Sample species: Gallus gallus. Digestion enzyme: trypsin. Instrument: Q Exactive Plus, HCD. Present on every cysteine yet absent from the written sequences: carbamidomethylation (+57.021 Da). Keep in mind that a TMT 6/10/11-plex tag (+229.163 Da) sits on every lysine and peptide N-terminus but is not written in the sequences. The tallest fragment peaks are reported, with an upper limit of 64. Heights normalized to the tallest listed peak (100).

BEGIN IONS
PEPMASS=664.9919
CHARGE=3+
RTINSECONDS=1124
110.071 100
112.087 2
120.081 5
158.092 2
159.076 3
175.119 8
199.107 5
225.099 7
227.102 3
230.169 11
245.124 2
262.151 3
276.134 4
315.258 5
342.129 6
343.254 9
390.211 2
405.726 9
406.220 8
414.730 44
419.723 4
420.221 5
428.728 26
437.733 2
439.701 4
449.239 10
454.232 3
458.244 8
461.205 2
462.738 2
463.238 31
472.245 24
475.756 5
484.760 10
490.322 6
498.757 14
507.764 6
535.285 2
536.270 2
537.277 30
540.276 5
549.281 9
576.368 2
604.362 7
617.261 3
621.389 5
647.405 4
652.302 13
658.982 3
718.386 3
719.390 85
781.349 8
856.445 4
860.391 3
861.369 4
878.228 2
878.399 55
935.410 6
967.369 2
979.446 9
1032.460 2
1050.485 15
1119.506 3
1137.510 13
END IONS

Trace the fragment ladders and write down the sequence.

Precursor m/z 664.9919 at 3+ works out to 1991.954 Da neutral mass.

y ions in order from the C-terminus, measured from water plus a proton (19.018):
y1 175.119: +156.101 = R
y2 262.151: +87.032 = S
y3 390.211: +128.060 = Q
y4 537.277: +147.066 = F
y5 652.302: +115.025 = D
y6 781.349: +129.047 = E
y7 878.399: +97.050 = P
y8 979.446: +101.047 = T
y9 1050.485: +71.039 = A
y10 1137.510: +87.025 = S
MH+ minus the last y ion: 855.45 = a stretch that the mass alone does not identify

Start at 1.007 (a proton) and follow the b series from the N-terminus:
b1 343.254: +342.247 = L/I with the terminal +229.16
b2 490.322: +147.068 = F
b3 604.362: +114.040 = N
b4 719.390: +115.028 = D
b5 856.445: +137.055 = H

With a calculated mass of 1991.954 Da, IFNDHSATPEDFQSR is the matched peptide. Telling L from I takes more than these masses.

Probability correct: 0.99
Assigned peaks:
m/z 110.071: imm H
m/z 112.087: imm R-NH3
m/z 120.081: imm F
m/z 158.092: y1-NH3
m/z 159.076: int(SA)
m/z 175.119: y1
m/z 199.107: int(TP)
m/z 225.099: int(HS)
m/z 227.102: int(PE)
m/z 230.169: intact tag
m/z 245.124: y2-NH3
m/z 262.151: y2
m/z 276.134: int(FQ)
m/z 315.258: a1
m/z 342.129: int(PED)
m/z 343.254: b1
m/z 390.211: y3
m/z 419.723: b5-H2O(2+)
m/z 420.221: b5-NH3(2+)
m/z 428.728: b5(2+)
m/z 439.701: y7(2+)
m/z 463.238: b6-H2O(2+)
m/z 472.245: b6(2+)
m/z 490.322: b2
m/z 498.757: b7-H2O(2+)
m/z 507.764: b7(2+)
m/z 537.277: y4
m/z 549.281: b8-H2O(2+)
m/z 576.368: a3
m/z 604.362: b3
m/z 652.302: y5
m/z 658.982: precursor-H2O(3+)
m/z 719.390: b4
m/z 781.349: y6
m/z 856.445: b5
m/z 860.391: y7-H2O
m/z 861.369: y7-NH3
m/z 878.399: y7
m/z 979.446: y8
m/z 1050.485: y9
m/z 1119.506: y10-H2O
m/z 1137.510: y10